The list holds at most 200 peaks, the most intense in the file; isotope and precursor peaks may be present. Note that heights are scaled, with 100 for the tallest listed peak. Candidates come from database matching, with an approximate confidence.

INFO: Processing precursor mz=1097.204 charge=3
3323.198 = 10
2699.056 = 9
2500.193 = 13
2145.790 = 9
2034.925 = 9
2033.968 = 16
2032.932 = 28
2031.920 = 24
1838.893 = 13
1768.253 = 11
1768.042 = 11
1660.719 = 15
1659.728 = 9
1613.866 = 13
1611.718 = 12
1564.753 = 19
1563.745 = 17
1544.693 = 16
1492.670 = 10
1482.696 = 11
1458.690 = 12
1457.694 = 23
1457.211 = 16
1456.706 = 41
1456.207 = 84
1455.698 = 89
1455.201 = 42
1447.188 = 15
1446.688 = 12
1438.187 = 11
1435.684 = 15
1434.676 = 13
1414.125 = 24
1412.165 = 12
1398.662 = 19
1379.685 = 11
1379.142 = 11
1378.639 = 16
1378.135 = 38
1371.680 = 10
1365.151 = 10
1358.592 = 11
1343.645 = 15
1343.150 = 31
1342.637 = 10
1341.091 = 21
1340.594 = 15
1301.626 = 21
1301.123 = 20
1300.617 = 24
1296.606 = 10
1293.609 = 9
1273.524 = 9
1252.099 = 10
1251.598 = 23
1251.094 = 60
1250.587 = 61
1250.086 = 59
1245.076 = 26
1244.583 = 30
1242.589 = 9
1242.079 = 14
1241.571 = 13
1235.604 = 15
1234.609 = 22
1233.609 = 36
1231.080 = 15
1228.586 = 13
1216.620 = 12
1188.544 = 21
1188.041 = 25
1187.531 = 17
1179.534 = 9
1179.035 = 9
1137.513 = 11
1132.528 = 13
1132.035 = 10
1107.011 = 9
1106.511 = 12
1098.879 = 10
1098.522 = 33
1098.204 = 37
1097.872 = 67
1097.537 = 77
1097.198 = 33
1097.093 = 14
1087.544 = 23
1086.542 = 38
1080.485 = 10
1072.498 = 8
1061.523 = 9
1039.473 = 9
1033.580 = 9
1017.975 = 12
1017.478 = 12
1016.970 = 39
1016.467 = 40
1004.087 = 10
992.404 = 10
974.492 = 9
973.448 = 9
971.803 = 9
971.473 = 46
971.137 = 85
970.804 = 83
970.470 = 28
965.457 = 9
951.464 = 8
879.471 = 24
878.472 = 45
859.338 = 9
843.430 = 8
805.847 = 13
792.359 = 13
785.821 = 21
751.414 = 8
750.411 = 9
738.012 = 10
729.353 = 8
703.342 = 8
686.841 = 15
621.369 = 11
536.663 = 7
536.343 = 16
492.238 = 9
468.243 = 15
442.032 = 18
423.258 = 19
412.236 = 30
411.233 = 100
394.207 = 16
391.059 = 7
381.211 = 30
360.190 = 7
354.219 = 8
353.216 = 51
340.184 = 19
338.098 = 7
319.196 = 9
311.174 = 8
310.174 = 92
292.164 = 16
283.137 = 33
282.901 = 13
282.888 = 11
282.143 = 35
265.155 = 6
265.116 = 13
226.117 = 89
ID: [-17.0265]-QVAVPQGKPIEQPQFSDSHFGNSEYLIYK - 0.90
Mods: cyclisation to pyroglutamate on the N-terminus; Formula: C151H221N37O46; Calculated monoisotopic mass: 3288.6091 Da; Matched intensity: 50%; Bond coverage: 11 of 28; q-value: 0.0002; Measured neutral mass: 3288.590 Da
Matched peaks: 265.116 [b3-17], 282.143 [b3], 283.137 [PQG internal], 292.164 [y2-18], 310.174 [y2], 340.184 [PIE internal], 353.216 [a4], 354.219 [a4 iso1], 381.211 [b4], 411.233 [PQGK internal], 412.236 [PQGK internal iso1], 423.258 [y3], 468.243 [PIEQ internal], 536.343 [y4], 621.369 [PQGKPI internal], 729.353 [y12^2], 951.464 [b18-18^2], 1016.467 [y17^2], 1016.970 [y17^2 iso1], 1017.478 [y17^2 iso2], 1017.975 [y17^2 iso3], 1086.542 [y9], 1087.544 [y9 iso1], 1097.198 [prec^3], 1097.537 [prec^3 iso1], 1097.872 [prec^3 iso2], 1098.204 [prec^3 iso3], 1233.609 [y10], 1234.609 [y10 iso1], 1235.604 [y10 iso2], 1241.571 [y21-17^2], 1242.079 [y21-17^2 iso1], 1242.589 [y21-17^2 iso2], 1250.086 [y21^2], 1250.587 [y21^2 iso1], 1251.094 [y21^2 iso2], 1251.598 [y21^2 iso3], 1342.637 [y23^2], 1343.150 [y23^2 iso1], 1343.645 [y23^2 iso2], 1446.688 [y25-17^2], 1447.188 [y25-17^2 iso1], 1455.201 [y25^2], 1455.698 [y25^2 iso1], 1456.207 [y25^2 iso2], 1456.706 [y25^2 iso3], 1563.745 [b28-17^2], 2031.920 [y17], 2032.932 [y17 iso1]

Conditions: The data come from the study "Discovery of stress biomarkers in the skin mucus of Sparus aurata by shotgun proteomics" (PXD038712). The sample is from Sparus aurata. Digestion protease: trypsin. Recorded on Q Exactive.